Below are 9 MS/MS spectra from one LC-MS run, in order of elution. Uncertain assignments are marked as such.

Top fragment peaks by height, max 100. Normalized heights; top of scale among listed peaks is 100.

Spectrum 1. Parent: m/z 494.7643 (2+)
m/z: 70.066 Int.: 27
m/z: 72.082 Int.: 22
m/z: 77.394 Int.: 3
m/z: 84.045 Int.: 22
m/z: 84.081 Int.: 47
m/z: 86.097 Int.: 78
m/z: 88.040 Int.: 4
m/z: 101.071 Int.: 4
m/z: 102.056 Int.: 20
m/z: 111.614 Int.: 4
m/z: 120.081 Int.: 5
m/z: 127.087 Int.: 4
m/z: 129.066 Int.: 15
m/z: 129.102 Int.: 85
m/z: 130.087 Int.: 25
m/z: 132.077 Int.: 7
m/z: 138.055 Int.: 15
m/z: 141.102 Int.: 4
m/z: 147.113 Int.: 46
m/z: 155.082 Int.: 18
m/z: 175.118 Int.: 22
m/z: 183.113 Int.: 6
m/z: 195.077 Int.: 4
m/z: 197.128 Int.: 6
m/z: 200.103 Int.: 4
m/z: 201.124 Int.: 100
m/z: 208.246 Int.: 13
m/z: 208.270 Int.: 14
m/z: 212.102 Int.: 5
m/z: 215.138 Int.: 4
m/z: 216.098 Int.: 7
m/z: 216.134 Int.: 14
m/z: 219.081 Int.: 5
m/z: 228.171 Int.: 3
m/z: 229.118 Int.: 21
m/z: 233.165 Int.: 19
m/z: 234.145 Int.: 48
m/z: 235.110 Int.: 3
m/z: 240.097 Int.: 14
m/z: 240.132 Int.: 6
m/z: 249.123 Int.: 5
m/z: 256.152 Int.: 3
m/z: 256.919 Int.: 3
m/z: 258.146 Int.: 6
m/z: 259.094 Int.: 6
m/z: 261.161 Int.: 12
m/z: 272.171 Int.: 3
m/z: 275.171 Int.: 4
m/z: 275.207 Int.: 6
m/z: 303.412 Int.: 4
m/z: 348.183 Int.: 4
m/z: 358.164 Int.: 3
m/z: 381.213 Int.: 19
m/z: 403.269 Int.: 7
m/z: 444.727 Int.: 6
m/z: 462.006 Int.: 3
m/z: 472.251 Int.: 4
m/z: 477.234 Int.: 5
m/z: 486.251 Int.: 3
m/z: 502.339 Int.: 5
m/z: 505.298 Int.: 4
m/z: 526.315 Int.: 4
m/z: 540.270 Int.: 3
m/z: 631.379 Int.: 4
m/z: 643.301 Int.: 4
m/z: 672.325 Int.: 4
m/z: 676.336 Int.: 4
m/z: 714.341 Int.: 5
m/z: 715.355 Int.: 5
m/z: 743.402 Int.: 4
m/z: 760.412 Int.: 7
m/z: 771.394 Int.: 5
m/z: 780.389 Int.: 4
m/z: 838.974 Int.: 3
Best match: DLEEVKQK
Confidence in the match: 0.85
Runners-up: nothing close
Mods: none | Intensity explained: 55% | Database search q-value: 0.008 | Precursor neutral mass: 987.514 Da
Peak assignments: 147.113 [y1], 275.171 [y2], 403.269 [y3], 502.339 [y4], 631.379 [y5], 760.412 [y6], 229.118 [b2], 358.164 [b3], 129.102 [y1-H2O], 130.087 [y1-NH3], 258.146 [y2-NH3], 743.402 [y6-NH3], 88.040 [a1], 201.124 [a2], 486.251 [parent-NH3^2], 72.082 [immonium V], 84.045 [immonium E-H2O], 84.081 [immonium K-NH3], 86.097 [immonium L/I], 101.071 [immonium Q], 102.056 [immonium E]

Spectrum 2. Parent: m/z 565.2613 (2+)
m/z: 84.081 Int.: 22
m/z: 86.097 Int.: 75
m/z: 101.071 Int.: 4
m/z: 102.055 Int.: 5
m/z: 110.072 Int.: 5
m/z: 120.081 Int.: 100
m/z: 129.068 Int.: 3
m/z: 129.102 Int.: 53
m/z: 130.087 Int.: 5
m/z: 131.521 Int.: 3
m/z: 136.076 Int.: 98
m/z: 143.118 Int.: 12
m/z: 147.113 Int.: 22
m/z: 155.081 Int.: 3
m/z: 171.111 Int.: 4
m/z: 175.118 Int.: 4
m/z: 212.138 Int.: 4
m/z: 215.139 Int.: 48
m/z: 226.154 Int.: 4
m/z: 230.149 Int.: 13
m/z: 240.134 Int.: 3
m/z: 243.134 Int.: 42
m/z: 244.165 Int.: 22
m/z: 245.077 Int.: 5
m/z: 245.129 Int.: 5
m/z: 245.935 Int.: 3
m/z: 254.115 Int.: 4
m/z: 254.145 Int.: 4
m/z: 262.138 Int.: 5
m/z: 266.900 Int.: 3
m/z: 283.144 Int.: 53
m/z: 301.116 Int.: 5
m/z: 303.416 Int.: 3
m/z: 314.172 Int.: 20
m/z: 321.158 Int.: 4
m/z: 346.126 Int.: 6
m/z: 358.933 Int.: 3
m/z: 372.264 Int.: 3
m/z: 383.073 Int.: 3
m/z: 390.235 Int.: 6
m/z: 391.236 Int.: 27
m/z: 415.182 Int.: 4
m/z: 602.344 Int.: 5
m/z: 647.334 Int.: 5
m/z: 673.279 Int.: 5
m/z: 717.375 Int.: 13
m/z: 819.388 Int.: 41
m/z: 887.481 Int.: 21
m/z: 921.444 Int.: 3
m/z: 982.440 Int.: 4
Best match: FYGDQEKDK
Confidence in the match: 0.90
Runners-up: nothing close
Mods: none | Intensity explained: 52% | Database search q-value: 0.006 | Precursor neutral mass: 1128.508 Da
Peak assignments: 147.113 [y1], 262.138 [y2], 390.235 [y3], 647.334 [y5], 819.388 [y7], 982.440 [y8], 129.102 [y1-H2O], 130.087 [y1-NH3], 283.144 [a2], 301.116 [internal-GDQ], 84.081 [immonium K-NH3], 101.071 [immonium Q], 102.055 [immonium E], 120.081 [immonium F], 136.076 [immonium Y]

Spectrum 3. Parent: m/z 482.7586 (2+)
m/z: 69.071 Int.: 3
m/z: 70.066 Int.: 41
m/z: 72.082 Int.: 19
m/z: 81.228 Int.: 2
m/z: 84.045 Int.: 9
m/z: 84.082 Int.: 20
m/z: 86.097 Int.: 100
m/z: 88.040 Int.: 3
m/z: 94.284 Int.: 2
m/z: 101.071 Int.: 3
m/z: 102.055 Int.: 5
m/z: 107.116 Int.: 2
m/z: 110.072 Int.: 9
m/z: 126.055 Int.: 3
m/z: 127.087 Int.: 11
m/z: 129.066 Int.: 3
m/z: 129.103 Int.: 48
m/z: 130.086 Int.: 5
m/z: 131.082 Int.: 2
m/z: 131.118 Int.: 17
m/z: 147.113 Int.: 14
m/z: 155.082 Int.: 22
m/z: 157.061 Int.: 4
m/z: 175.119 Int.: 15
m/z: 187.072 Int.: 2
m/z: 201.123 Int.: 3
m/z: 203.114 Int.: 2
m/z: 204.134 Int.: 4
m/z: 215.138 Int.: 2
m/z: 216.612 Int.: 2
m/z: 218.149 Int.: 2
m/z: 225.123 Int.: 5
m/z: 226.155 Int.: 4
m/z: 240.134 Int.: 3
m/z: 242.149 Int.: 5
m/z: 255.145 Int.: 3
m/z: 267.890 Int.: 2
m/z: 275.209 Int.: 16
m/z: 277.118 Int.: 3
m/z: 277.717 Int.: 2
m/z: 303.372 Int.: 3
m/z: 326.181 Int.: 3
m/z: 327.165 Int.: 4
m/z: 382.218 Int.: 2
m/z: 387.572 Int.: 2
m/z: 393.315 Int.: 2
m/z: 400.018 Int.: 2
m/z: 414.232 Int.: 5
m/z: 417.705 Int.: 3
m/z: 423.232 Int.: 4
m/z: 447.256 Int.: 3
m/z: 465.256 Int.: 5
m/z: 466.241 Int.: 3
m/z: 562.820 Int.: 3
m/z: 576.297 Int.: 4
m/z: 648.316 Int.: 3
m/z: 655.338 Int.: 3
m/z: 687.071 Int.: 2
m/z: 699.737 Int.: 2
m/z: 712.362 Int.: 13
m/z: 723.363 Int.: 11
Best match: IQFEGDKK
Confidence in the match: 0.75
Runners-up: nothing close
Precursor neutral mass: 963.503 Da
Peak assignments: 147.113 [y1], 275.209 [y2], 447.256 [y4], 576.297 [y5], 723.363 [y6], 242.149 [b2], 129.103 [y1-H2O], 130.086 [y1-NH3], 417.705 [y7-NH3^2], 225.123 [b2-NH3], 84.045 [immonium E-H2O], 84.082 [immonium K-NH3], 86.097 [immonium L/I], 88.040 [immonium D], 101.071 [immonium Q], 102.055 [immonium E]

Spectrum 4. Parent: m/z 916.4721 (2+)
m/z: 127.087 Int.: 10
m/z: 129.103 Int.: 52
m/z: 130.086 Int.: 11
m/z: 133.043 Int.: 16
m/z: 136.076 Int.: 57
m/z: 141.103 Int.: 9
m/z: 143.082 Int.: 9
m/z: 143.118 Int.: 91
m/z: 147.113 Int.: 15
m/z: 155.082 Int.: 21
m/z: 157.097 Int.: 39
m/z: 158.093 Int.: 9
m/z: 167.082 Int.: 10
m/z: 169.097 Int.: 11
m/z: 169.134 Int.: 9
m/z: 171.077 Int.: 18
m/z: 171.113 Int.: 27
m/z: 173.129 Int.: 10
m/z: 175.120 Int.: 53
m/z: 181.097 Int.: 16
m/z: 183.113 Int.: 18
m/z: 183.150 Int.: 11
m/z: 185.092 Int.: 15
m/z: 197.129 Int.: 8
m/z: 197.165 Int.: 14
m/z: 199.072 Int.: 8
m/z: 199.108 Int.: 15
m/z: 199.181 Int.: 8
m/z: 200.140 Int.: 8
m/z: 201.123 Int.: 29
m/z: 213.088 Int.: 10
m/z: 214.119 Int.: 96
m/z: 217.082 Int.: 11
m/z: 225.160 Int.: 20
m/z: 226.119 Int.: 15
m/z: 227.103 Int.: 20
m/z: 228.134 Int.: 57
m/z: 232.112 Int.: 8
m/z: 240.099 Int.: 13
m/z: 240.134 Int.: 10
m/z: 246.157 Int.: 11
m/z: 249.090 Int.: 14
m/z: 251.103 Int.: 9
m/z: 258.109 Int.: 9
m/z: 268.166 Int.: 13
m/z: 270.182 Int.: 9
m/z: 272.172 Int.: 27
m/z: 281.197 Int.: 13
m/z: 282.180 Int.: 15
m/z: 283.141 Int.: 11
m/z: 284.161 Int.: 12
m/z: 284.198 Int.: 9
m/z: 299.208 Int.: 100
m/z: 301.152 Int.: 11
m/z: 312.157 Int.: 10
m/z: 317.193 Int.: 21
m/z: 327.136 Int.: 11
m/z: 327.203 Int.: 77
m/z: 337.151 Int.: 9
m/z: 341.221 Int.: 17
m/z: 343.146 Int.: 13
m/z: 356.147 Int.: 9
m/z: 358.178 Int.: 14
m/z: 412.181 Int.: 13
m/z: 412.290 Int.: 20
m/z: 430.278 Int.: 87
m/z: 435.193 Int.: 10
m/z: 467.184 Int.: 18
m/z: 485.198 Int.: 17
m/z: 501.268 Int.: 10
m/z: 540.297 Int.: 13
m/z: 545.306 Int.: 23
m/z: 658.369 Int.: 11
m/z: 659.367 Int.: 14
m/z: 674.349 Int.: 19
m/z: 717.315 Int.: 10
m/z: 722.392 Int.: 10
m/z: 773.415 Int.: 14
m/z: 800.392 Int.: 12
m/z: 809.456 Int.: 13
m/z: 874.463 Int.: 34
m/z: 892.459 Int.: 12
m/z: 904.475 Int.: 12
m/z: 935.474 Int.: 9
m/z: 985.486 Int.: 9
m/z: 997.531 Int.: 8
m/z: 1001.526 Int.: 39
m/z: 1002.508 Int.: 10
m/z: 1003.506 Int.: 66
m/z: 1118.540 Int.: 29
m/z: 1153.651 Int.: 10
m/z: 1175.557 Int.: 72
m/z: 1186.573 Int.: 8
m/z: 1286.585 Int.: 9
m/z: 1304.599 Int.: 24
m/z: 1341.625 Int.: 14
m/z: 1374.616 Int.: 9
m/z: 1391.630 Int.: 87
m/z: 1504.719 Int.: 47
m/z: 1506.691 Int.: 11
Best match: KAQLSEGKDQENSELR
Confidence in the match: 0.90
Runners-up: nothing close
Mods: none | Intensity explained: 17% | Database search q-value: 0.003 | Precursor neutral mass: 1830.930 Da
Peak assignments: 175.120 [y1], 1118.540 [y9], 1175.557 [y10], 1304.599 [y11], 1391.630 [y12], 1504.719 [y13], 200.140 [b2], 158.093 [y1-NH3], 1286.585 [y11-H2O], 1374.616 [y12-NH3], 183.113 [b2-NH3]

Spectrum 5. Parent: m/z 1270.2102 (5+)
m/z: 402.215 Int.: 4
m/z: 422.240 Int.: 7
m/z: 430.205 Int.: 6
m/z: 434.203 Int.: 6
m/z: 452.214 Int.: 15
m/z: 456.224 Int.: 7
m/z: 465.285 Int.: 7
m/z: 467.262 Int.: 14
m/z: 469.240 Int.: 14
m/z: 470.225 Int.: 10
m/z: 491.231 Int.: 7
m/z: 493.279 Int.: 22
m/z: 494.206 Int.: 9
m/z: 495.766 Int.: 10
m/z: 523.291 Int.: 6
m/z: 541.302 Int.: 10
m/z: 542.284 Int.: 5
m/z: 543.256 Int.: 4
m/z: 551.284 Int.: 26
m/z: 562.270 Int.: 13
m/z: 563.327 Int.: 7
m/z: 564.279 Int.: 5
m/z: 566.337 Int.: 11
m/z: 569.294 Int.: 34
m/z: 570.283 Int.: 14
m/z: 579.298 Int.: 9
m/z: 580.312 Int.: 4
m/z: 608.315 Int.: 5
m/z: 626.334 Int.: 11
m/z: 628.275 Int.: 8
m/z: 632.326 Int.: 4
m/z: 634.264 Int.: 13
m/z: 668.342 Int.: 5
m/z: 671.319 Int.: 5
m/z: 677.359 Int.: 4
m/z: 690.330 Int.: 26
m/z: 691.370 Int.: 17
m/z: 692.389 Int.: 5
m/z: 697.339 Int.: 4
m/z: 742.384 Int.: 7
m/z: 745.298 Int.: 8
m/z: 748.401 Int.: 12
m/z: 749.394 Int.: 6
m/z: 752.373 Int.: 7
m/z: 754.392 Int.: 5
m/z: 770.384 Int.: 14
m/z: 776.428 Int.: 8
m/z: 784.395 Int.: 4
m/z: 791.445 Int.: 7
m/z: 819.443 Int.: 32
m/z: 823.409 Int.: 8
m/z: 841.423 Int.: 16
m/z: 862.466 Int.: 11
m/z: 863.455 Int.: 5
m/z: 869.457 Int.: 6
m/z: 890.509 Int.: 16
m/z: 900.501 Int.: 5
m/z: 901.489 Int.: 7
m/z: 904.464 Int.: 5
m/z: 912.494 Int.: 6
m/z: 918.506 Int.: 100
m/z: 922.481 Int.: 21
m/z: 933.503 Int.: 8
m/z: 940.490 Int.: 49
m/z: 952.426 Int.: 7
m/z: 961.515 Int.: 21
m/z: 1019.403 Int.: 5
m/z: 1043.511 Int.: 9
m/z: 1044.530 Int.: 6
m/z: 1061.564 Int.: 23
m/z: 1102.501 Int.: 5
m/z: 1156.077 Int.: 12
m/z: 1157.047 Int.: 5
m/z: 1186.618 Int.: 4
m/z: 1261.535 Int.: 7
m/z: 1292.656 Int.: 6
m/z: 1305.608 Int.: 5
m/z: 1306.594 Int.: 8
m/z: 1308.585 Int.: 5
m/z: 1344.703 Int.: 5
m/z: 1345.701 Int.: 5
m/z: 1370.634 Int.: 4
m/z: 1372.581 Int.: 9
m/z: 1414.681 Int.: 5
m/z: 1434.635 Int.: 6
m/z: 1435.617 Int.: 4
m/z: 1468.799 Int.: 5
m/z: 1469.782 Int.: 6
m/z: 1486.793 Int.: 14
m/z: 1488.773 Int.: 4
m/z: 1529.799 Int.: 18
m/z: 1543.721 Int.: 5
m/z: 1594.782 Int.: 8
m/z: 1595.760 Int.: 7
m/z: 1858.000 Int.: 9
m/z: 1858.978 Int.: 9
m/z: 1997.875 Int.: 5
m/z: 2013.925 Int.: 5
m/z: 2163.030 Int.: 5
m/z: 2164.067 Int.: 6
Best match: no confident match
Precursor neutral mass: 6346.015 Da

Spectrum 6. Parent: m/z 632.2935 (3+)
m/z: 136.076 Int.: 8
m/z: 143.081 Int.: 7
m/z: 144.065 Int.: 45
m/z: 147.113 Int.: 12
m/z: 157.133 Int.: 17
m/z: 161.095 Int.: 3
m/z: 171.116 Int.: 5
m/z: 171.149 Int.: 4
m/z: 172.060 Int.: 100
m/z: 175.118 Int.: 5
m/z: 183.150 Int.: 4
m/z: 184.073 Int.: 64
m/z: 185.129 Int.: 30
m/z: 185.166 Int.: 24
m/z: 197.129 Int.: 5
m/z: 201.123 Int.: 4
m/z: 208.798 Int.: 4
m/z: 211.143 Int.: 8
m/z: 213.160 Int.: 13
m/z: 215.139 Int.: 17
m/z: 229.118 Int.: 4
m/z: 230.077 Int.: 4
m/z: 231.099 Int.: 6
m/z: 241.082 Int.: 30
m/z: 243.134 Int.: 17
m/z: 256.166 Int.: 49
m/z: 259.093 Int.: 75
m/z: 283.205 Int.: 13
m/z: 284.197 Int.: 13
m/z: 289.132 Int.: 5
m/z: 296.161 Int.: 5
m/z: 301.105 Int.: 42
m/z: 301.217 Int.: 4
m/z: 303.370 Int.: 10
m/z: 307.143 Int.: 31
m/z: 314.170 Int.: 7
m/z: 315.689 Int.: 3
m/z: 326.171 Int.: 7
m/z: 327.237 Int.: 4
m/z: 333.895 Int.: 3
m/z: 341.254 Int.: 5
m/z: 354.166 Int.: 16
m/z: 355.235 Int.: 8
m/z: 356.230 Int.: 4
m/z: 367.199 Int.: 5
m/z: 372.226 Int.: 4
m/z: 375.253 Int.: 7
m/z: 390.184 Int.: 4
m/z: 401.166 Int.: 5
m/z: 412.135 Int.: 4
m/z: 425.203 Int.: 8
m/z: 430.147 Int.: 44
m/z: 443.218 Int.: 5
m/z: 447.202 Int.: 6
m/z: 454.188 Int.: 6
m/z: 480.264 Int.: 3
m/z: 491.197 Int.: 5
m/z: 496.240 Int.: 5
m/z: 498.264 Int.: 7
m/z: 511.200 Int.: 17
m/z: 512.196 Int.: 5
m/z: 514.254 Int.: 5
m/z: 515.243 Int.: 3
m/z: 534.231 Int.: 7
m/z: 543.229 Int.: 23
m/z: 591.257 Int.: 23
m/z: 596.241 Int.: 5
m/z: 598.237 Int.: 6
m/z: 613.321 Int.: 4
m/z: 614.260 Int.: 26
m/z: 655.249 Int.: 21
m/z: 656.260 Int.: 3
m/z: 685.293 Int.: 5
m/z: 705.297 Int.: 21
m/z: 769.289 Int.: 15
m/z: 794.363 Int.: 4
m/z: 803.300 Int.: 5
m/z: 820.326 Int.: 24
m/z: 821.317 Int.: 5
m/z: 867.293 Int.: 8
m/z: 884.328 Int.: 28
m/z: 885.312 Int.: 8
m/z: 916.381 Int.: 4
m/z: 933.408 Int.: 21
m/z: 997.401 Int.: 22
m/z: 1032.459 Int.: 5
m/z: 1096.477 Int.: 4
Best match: no confident match
Precursor neutral mass: 1893.859 Da

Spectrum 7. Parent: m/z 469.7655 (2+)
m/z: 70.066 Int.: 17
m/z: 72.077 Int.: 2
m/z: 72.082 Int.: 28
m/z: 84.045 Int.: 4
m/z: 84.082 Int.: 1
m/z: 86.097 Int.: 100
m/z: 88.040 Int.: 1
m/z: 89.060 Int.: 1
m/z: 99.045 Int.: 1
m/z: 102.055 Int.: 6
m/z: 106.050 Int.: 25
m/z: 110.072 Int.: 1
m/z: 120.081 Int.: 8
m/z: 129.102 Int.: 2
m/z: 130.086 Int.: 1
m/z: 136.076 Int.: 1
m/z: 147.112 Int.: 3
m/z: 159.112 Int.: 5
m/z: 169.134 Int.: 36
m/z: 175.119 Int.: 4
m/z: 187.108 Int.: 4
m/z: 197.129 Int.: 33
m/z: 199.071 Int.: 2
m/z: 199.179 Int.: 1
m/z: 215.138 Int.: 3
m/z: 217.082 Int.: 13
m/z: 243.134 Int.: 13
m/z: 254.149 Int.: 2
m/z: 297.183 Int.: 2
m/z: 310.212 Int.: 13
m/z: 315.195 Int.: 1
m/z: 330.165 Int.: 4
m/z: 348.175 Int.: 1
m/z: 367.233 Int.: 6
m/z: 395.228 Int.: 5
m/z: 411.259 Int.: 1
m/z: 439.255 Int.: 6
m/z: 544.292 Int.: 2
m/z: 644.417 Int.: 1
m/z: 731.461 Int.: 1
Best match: unassigned
Precursor neutral mass: 937.516 Da

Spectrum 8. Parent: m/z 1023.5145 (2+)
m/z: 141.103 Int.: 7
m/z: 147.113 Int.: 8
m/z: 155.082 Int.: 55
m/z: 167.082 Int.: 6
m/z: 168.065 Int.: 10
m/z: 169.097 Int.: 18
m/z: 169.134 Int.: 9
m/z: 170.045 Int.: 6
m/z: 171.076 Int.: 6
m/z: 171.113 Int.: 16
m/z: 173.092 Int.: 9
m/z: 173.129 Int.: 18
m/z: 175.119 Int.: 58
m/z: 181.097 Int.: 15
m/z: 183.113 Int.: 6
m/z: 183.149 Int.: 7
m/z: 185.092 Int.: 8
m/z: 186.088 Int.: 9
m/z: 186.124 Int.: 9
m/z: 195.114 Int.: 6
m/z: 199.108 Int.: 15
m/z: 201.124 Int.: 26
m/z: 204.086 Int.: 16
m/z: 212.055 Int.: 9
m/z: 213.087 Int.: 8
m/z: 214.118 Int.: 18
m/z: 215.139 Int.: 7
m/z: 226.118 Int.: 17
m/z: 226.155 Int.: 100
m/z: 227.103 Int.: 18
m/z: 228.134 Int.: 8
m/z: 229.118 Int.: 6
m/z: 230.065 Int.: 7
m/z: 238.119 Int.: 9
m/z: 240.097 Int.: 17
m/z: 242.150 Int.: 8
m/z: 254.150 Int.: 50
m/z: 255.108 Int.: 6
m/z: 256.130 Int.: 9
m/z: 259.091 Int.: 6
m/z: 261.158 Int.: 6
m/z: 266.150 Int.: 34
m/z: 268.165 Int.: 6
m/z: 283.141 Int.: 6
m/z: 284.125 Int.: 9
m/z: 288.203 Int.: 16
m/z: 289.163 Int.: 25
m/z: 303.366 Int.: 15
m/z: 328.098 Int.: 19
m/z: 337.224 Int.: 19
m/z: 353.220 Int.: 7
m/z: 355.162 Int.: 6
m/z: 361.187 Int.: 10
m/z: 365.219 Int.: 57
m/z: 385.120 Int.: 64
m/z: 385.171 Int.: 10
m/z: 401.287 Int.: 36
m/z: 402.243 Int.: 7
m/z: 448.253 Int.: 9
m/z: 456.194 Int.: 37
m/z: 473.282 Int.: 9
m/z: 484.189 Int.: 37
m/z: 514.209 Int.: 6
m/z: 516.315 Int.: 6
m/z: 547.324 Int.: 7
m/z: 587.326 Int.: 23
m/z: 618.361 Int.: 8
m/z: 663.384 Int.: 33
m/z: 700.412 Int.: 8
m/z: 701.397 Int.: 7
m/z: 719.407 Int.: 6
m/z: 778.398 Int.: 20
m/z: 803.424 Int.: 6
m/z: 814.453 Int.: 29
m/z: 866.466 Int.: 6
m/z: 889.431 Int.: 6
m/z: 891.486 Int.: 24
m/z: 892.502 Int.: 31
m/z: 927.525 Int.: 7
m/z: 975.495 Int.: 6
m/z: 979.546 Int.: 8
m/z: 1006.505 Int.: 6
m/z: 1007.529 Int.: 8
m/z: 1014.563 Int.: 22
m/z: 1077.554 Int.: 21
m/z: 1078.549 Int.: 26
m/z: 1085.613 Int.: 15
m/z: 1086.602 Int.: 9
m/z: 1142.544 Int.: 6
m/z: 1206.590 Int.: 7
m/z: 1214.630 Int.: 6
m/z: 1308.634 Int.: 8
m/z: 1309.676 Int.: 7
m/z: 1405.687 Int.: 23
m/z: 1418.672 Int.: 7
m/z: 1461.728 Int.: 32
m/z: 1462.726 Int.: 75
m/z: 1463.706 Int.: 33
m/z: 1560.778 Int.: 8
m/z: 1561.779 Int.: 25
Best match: none found
Precursor neutral mass: 2045.014 Da
A peptide near this m/z would explain some peaks: C(cam)APGVVGPTEADIDFDIIR, 2+, precursor 1022.99. Ions: 175.119 [y1], 288.203 [y2], 401.287 [y3], 516.315 [y4], 663.384 [y5], 1077.554 [y9], 1461.728 [y13]

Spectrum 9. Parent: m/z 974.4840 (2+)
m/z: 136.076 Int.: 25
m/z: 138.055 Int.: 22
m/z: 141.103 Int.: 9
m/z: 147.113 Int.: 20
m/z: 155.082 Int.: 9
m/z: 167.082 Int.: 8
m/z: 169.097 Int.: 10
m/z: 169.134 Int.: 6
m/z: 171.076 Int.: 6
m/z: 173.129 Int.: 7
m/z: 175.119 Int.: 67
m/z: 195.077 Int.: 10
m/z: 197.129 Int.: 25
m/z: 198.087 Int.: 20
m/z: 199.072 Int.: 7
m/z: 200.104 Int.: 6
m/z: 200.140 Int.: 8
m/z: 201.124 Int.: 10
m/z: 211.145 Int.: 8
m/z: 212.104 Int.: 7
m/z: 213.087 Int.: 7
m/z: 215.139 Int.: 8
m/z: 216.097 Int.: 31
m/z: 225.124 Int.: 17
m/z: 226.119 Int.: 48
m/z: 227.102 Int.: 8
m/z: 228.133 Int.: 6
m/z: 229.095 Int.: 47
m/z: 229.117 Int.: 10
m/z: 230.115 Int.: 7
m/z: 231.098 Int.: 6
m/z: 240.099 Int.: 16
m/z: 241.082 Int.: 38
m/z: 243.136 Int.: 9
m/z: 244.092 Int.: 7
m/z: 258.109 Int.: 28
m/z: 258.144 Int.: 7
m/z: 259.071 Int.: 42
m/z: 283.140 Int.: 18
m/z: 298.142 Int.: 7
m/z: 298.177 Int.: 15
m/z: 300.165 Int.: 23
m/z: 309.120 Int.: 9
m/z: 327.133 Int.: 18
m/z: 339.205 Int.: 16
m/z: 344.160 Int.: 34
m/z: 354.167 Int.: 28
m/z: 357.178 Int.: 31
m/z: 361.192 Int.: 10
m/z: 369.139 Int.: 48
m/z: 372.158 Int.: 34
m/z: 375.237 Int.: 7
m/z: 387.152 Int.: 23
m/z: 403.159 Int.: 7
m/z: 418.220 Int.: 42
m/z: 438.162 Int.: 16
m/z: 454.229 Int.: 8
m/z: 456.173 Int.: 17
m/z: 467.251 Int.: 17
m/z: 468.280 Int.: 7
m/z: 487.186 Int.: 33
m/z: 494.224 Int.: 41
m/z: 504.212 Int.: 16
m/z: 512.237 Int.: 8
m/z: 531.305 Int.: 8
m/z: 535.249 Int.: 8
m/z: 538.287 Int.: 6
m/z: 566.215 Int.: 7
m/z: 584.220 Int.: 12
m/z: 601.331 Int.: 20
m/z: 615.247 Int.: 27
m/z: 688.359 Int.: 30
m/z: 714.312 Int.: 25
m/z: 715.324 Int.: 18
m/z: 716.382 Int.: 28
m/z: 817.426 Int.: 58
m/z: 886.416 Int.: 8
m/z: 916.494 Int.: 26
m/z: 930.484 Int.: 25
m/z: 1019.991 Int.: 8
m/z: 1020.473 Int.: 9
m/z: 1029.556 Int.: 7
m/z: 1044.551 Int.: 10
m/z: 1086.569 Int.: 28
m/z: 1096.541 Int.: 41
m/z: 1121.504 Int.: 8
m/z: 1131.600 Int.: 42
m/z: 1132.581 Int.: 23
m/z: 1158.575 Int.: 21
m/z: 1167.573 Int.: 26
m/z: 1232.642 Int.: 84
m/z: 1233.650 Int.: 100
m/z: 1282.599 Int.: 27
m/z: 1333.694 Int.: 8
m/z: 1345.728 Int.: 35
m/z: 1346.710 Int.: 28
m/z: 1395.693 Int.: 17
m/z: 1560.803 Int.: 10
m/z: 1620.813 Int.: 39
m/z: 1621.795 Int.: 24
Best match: EEQSQITSQVTGQIGWR at M+1
Confidence in the match: 0.90
Runners-up: nothing close
Mods: none | Intensity explained: 33% | Precursor neutral mass: 1946.953 Da (M+1 peak)
Peak assignments: 175.119 [y1], 361.192 [y2], 418.220 [y3], 531.305 [y4], 716.382 [y6], 817.426 [y7], 916.494 [y8], 1044.551 [y9], 1131.600 [y10], 1232.642 [y11], 1345.728 [y12], 1560.803 [y14], 387.152 [b3], 715.324 [b6], 241.082 [b2-H2O], 369.139 [b3-H2O], 456.173 [b4-H2O], 584.220 [b5-H2O], 231.098 [a2], 258.144 [internal-VTG], 1233.650 [y11 isotope]

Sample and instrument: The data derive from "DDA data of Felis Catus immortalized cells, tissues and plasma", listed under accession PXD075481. Sample: Felis catus. Enzyme: trypsin. Setup: Q Exactive HF, HCD.